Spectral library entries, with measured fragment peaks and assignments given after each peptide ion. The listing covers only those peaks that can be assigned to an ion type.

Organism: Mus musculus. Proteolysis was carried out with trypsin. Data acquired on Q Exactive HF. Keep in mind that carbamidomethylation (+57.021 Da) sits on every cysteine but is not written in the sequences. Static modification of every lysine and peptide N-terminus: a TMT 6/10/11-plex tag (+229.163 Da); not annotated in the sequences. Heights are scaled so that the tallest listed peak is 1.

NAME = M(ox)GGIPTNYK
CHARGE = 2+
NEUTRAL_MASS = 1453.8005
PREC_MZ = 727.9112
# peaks
230.171=1.00 "whole tag"
313.151=0.04 "int PTN"
370.230=0.05 "b2-CH4SO"
376.276=0.31 "y1"
427.251=0.45 "b3-CH4SO"
491.250=0.10 "b3"
539.340=0.15 "y2"
540.336=0.41 "b4-CH4SO"
576.338=0.07 "a4"
604.335=0.05 "b4"
653.384=0.20 "y3"
695.910=0.50 "p-CH4SO^2+"
738.436=0.04 "b6-CH4SO"
754.433=0.07 "y4"
833.475=0.04 "y5-H2O"
834.464=0.05 "y5-NH3"
851.485=0.73 "y5"
1021.587=0.04 "y7"
1078.611=0.11 "y8"
Probability correct: 99%

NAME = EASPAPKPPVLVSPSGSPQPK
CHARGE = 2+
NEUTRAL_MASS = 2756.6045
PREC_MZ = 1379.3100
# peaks
230.171=0.71 "whole tag"
294.182=0.04 "int PPV"
331.218=0.07 "a1"
359.213=0.15 "b1"
376.276=0.12 "y1"
402.255=0.05 "a2"
407.266=0.09 "int PPVL"
430.251=0.14 "b2"
455.319=0.12 "y2-H2O"
473.329=1.00 "y2"
489.288=0.05 "a3"
499.272=0.04 "b3-H2O"
506.335=0.06 "int PPVLV"
517.283=0.25 "b3"
593.368=0.05 "int PPVLVS"
623.409=0.12 "int PAPK"
657.378=0.12 "a5"
685.373=0.25 "b5"
698.442=0.34 "y4"
716.933=0.05 "b10^2+"
773.476=0.05 "b11^2+"
785.474=0.05 "y5"
842.495=0.05 "y6"
1026.581=0.20 "y8"
1111.690=0.17 "a7"
1113.611=0.13 "y9"
1139.686=0.26 "b7"
1212.682=0.04 "y10"
1618.940=0.11 "y14"
Probability correct: 99%

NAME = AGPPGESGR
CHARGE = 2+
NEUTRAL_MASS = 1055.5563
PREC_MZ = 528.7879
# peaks
102.056=0.14 "immonium E"
112.087=0.23 "immonium R-NH3"
155.082=0.15 "int GP"
158.093=0.43 "y1-NH3"
175.119=0.46 "y1"
215.114=0.12 "y2-NH3"
230.171=1.00 "whole tag"
273.213=0.32 "a1"
284.125=0.11 "int PGE"
301.208=0.43 "b1"
319.173=0.56 "y3"
330.234=0.11 "a2"
358.229=0.78 "b2"
381.177=0.16 "int PPGE"
455.282=0.16 "b3"
602.289=0.24 "y6"
609.358=0.33 "b5"
682.318=0.14 "y7-NH3"
699.345=0.23 "y7"
710.404=0.20 "a6"
738.403=0.31 "b6"
739.339=0.16 "y8-NH3"
756.364=0.36 "y8"
Probability correct: 99%

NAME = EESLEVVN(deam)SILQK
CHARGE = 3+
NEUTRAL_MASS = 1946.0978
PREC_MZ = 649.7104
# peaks
102.056=0.09 "immonium E"
171.149=0.03 "int VV-CO"
173.129=0.05 "int SL-CO"
199.145=0.03 "int VV"
201.124=0.04 "int SL"
203.067=0.03 "int N(deam)S"
215.103=0.04 "int VN(deam)"
230.171=0.24 "whole tag"
359.213=0.04 "b1"
376.276=0.40 "y1"
460.262=0.03 "a2"
486.325=0.04 "y2-H2O"
487.308=0.13 "y2-NH3"
488.256=0.06 "b2"
504.335=0.38 "y2"
557.278=0.05 "b3-H2O"
575.289=0.19 "b3"
617.420=0.34 "y3"
660.378=0.06 "a4"
670.365=0.04 "b4-H2O"
688.374=0.25 "b4"
730.505=0.03 "y4"
789.422=0.10 "a5"
817.416=1.00 "b5"
888.491=0.04 "a6"
916.485=0.34 "b6"
932.563=0.04 "y6"
1015.548=0.05 "b7"
1130.579=0.06 "b8"
1199.603=0.09 "b9-H2O"
Probability correct: 99%

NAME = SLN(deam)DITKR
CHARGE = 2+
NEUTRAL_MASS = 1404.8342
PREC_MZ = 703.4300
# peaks
112.088=0.07 "immonium R-NH3"
175.119=0.40 "y1"
230.171=1.00 "whole tag"
289.208=0.12 "a1"
317.202=0.35 "b1"
373.759=0.15 "y4^2+"
402.292=0.11 "a2"
430.289=0.15 "b2"
431.272=0.23 "y5^2+"
488.786=0.08 "y6^2+"
545.314=0.50 "b3"
660.342=0.24 "b4"
694.420=0.09 "p-H2O^2+"
694.915=0.17 "p-NH3^2+"
729.486=0.08 "y4-NH3"
746.511=0.34 "y4"
844.512=0.15 "y5-NH3"
861.538=0.54 "y5"
959.535=0.08 "y6-NH3"
976.565=0.17 "y6"
Probability correct: 99%